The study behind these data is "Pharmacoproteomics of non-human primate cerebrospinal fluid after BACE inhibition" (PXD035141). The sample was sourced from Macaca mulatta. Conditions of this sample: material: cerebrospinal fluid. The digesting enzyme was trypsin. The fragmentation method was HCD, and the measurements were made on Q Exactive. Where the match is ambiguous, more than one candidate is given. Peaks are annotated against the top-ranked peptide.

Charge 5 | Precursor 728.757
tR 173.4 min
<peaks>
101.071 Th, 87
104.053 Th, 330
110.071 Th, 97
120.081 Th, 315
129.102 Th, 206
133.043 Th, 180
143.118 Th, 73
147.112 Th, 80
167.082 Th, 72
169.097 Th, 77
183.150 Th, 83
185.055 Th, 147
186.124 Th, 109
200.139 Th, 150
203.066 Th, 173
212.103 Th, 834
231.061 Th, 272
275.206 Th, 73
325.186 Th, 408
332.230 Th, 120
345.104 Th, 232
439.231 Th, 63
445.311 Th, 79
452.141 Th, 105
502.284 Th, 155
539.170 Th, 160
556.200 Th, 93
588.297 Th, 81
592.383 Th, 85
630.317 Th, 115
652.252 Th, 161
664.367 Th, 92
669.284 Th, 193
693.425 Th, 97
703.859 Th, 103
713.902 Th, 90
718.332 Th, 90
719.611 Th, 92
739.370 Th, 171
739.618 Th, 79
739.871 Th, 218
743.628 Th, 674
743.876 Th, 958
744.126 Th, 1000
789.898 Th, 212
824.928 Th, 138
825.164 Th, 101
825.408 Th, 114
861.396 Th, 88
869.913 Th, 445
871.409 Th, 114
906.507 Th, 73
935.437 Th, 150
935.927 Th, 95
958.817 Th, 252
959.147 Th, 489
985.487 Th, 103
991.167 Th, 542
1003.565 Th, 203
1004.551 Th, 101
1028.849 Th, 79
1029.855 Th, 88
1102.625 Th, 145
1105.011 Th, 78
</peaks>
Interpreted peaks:
y1 +K	147.112
y2 +K[+57.0215]	332.230
y3 +L	445.311
y4 +F	592.383
y5 +T	693.425
y10²⁺	630.317
y11²⁺ +F	703.859
y12²⁺ +A	739.370
y13²⁺ +T	789.898
y14²⁺ +C[+57.0215]	869.913
y15²⁺ +M	935.437
y24³⁺	958.817
y25³⁺ +P	991.167
y26³⁺ +L	1028.849
b2 +DD	231.061
b3 +N	345.104
b5 +PN	556.200
b6 +L	669.284
y1-H2O	129.102
y14-NH3²⁺	861.396
b5-NH3	539.170
b6-NH3	652.252
a2	203.066
int PNL	325.186
int NPNL	439.231
M immonium	104.053
H immonium	110.071
F immonium	120.081
C(cam) immonium	133.043
y12²⁺ 13C	739.871
y24³⁺ 13C	959.147
Assignment: DDNPNLPPLVRPEVDVMC[+57.0215]TAFHDNEATFLK[+57.0215]K
P(correct): 0.75
Precursor neutral mass: 3638.749 Da